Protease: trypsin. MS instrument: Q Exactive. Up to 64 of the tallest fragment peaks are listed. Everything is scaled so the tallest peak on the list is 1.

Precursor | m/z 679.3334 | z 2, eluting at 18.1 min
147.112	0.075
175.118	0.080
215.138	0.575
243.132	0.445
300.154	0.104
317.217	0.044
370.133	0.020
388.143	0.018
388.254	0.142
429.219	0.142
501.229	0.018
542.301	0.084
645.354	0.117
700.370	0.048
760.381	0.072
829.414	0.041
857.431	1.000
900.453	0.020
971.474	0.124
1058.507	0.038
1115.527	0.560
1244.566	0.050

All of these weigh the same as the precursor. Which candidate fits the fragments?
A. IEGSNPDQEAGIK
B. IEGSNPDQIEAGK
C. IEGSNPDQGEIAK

Answer: A

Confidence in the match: 99%
Annotation:
147.112: y1
215.138: a2
243.132: b2
300.154: b3
317.217: y3
388.143: int(EGSN)
388.254: y4
429.219: y8 2+
501.229: b5
645.354: y6
760.381: y7
857.431: y8
971.474: y9
1058.507: y10
1115.527: y11
1244.566: y12